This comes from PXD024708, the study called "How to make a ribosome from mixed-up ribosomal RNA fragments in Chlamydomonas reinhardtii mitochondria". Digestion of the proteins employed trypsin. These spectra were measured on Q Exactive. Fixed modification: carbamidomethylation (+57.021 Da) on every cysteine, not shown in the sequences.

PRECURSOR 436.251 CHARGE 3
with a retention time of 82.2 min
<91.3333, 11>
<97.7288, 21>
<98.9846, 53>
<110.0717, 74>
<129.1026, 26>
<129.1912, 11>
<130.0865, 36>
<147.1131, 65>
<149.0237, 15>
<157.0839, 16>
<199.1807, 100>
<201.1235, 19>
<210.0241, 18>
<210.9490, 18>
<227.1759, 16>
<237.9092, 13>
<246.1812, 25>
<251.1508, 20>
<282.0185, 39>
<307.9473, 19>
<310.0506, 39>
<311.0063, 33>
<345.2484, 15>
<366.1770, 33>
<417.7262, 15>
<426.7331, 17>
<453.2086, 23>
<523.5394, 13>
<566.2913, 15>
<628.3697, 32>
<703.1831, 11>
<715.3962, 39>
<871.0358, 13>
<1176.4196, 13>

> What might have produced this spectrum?
LIDLHSPADVVK
Probability correct: 0.99

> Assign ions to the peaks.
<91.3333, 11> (?)
<97.7288, 21> (?)
<98.9846, 53> (?)
<110.0717, 74> (imm(H))
<129.1026, 26> (y1-H2O)
<129.1912, 11> (?)
<130.0865, 36> (y1-NH3)
<147.1131, 65> (y1)
<149.0237, 15> (?)
<157.0839, 16> (?)
<199.1807, 100> (a2)
<201.1235, 19> (?)
<210.0241, 18> (?)
<210.9490, 18> (?)
<227.1759, 16> (b2)
<237.9092, 13> (?)
<246.1812, 25> (y2)
<251.1508, 20> (LH internal)
<282.0185, 39> (?)
<307.9473, 19> (?)
<310.0506, 39> (?)
<311.0063, 33> (?)
<345.2484, 15> (y3)
<366.1770, 33> (DLH internal)
<417.7262, 15> (y8-H2O(2+))
<426.7331, 17> (y8(2+))
<453.2086, 23> (DLHS internal)
<523.5394, 13> (?)
<566.2913, 15> (?)
<628.3697, 32> (y6)
<703.1831, 11> (?)
<715.3962, 39> (y7)
<871.0358, 13> (?)
<1176.4196, 13> (?)

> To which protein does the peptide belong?
Small ribosomal subunit protein uS10 domain-containing protein (CHLRE_16g660150v5, A0A2K3CTK0), residues 90 to 101.

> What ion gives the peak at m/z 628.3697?
The identity of the m/z 628.3697 peak is y6: the last 6 residues (PADVVK), charge 1+.